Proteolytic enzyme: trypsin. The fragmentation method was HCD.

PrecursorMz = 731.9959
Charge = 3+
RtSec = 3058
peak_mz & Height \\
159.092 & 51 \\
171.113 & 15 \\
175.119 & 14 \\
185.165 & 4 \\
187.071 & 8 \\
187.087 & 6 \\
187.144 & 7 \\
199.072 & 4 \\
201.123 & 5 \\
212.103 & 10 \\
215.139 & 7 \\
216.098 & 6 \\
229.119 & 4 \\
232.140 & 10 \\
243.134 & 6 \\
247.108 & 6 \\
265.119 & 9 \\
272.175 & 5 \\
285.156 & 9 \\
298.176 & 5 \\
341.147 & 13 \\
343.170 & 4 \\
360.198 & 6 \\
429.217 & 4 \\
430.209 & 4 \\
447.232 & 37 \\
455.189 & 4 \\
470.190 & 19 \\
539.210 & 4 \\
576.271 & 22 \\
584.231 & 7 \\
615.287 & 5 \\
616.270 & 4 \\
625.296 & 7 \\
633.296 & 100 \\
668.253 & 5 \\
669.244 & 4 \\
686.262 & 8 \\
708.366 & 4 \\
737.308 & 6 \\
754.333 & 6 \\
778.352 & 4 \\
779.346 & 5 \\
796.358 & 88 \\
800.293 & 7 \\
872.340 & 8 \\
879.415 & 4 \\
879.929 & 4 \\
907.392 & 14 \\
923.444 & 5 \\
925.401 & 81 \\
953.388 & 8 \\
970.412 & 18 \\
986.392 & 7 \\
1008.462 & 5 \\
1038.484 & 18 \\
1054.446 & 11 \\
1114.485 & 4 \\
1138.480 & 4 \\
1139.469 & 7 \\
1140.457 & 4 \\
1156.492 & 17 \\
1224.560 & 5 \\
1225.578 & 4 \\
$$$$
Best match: AVNPNEESEWIEYGESQGR (0.99)
Error: +2.2 ppm; Share of listed intensity explained: 81%; Bond coverage: 14 of 18; Measured neutral mass: 2192.966 Da; Residues the ladder does not order: A1-V2, P4-E6, S8-E9
Labelled peaks:
* 633.30 = y6
* 796.36 = y7
* 925.40 = y8
* 159.09 = Imm-W
* 447.23 = y4
* 576.27 = y5
* 470.19 = int(PNEE)
* 970.41 = b9
* 1038.48 = y9
* 1156.49 = b10
* 171.11 = b2
* 175.12 = y1
* 907.39 = y8-H2O
* 341.15 = int(PNE)
* 232.14 = y2
* 212.10 = int(NP)
* 285.16 = b3
* 686.26 = int(PNEESE)
* 187.07 = int(GE)
* 953.39 = b9-NH3
* 625.30 = b6
* 215.14 = int(IE-CO)
* 1139.47 = b10-NH3
* 737.31 = b7-NH3
* 216.10 = int(SQ)
* 360.20 = y3
* 754.33 = b7
* 243.13 = int(IE)
* 1224.56 = y10
* 615.29 = y6-H2O
* 430.21 = y4-NH3
* 616.27 = y6-NH3
* 455.19 = int(NPNE)
* 429.22 = y4-H2O
* 343.17 = y3-NH3
* 1138.48 = b10-H2O
* 778.35 = y7-H2O